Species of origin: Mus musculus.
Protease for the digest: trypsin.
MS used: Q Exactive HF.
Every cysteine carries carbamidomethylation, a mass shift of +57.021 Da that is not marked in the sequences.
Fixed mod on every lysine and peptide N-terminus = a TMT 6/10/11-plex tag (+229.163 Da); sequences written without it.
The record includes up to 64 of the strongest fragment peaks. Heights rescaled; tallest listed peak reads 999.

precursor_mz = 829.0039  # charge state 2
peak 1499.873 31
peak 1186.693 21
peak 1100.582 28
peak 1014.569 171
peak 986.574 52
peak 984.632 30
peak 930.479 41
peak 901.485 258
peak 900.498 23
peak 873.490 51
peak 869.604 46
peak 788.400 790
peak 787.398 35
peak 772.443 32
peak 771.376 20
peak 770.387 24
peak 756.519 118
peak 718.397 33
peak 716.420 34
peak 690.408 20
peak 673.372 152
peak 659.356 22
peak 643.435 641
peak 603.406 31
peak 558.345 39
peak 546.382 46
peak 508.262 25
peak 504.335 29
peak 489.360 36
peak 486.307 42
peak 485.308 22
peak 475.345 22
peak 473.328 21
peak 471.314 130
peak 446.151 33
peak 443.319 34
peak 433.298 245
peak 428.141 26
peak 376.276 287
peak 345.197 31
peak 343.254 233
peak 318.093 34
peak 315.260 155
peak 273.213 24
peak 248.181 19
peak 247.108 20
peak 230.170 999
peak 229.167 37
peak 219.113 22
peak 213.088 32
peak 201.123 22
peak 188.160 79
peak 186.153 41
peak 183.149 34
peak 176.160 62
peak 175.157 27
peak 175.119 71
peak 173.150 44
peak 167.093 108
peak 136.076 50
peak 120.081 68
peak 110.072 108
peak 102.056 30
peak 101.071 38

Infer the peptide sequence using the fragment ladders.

The precursor ion at m/z 829.0039 carries charge 2+, so its neutral mass is 1655.993 Da.

The y series is read from the C-terminus and starts from water plus a proton (19.018):
y1 376.276: +357.258 = K(+229.16)
y2 433.298: +57.022 = G
y3 546.382: +113.084 = L/I
y4 643.435: +97.053 = P
y5 756.519: +113.084 = L/I
y6 869.604: +113.085 = L/I
y7 984.632: +115.028 = D
y9 1186.693: +202.061 = possibly A + M, or D + S
The last y ion falls 470.31 short of MH+, which corresponds to possibly L/I + Q, after taking off the terminal +229.16

b-ion ladder, read starting at the N-terminus, from a single proton (1.007):
b1 343.254: +342.247 = L/I with the terminal +229.16
b2 471.314: +128.060 = Q
b3 558.345: +87.031 = S
b4 673.372: +115.027 = D
b5 788.400: +115.028 = D
b6 901.485: +113.085 = L/I
b7 1014.569: +113.084 = L/I

The match is LQSDDILPLGK (calculated mass 1655.986 Da). The ladders do not distinguish L from I.

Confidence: very strong
Annotation:
230.170: whole tag
788.400: b5
643.435: y4
376.276: y1
901.485: b6
433.298: y2
343.254: b1
1014.569: b7
315.260: a1
673.372: b4
471.314: b2
756.519: y5
986.574: a7
873.490: a6
869.604: y6
546.382: y3
558.345: b3
101.071: Q immonium
318.093: internal SDD
443.319: a2
446.151: internal QSDD
984.632: y7
770.387: b5-H2O
1186.693: y9
771.376: b5-NH3